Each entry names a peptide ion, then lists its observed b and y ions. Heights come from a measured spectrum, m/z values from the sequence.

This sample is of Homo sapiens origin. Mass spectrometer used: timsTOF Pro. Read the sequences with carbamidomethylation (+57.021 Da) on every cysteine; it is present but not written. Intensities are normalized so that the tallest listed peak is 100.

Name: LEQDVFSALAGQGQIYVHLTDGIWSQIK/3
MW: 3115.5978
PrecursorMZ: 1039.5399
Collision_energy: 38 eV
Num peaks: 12
475.29 49 y4
585.29 100 b5
732.36 43 b6
780.41 68 y13++
819.39 25 b7
831.47 84 y7
890.43 59 b8
1003.51 85 b9
1022.04 70 y18++
1057.56 64 y19++
1114.10 97 y20++
1193.13 48 y22++

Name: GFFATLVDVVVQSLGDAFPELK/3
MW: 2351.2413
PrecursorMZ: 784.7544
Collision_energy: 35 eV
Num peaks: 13
423.20 87 b4
486.29 96 y4
524.25 83 b5
637.33 44 b6
704.40 86 y6
736.40 41 b7
819.42 63 y7
851.43 63 b8
876.45 100 y8
950.50 51 b9
1049.57 19 b10
1076.56 49 y10
1204.62 42 y11

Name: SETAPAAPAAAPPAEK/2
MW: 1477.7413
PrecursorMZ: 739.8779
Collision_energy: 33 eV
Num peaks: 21
217.08 29 b2
318.13 40 b3
389.17 12 b4
444.25 18 y4
486.22 4 b5
541.30 49 y5
557.26 6 b6
612.34 17 y6
628.29 4 b7
683.37 21 y7
754.41 11 y8
796.38 5 b9
851.46 100 y9
867.42 14 b10
922.50 8 y10
938.46 8 b11
993.54 15 y11
1035.51 9 b12
1090.59 23 y12
1161.63 4 y13
1262.67 9 y14

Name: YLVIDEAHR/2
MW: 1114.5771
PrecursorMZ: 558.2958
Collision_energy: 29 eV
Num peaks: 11
277.15 25 b2
312.18 11 y2
376.22 13 b3
383.21 9 y3
489.31 10 b4
512.26 21 y4
604.33 11 b5
627.28 41 y5
740.37 100 y6
839.44 39 y7
952.52 7 y8

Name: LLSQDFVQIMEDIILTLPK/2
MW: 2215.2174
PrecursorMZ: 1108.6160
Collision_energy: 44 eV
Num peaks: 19
244.17 43 y2
314.21 50 b3
357.25 43 y3
458.30 61 y4
557.29 100 b5
571.38 93 y5
684.47 69 y6
704.36 77 b6
797.55 53 y7
803.43 61 b7
912.58 76 y8
931.49 100 b8
1041.62 62 y9
1044.57 93 b9
1172.66 61 y10
1175.61 53 b10
1285.74 20 y11
1304.66 47 b11
1413.80 32 y12

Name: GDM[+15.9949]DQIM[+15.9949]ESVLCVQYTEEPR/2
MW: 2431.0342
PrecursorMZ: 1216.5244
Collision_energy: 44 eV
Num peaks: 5
794.37 81 y6
1021.49 83 y8
1138.44 76 b10
1251.52 100 b11
1294.61 25 y10

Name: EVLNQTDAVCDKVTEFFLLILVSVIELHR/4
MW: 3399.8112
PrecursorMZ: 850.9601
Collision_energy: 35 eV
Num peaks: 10
312.18 55 y2
427.25 100 y7++
584.30 51 b5
667.39 37 y5
766.46 69 y6
853.49 59 y7
871.42 80 b8
952.56 41 y8
998.97 70 b17++
1065.64 32 y9

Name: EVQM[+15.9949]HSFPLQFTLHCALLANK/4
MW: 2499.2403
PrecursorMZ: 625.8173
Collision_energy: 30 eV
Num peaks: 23
332.19 63 y3
357.18 32 b3
364.66 70 b6++
438.19 48 b7++
445.28 32 y4
463.75 100 y8++
486.72 28 b8++
558.36 15 y5
570.81 49 y10++
629.40 20 y6
644.35 35 y11++
708.38 42 y12++
728.30 38 b6
764.92 39 y13++
789.43 15 y7
813.45 82 y14++
875.37 34 b7
926.49 38 y8
930.50 5 y16++
936.43 35 b15++
999.02 33 y17++
1072.54 51 y18++
1140.62 22 y10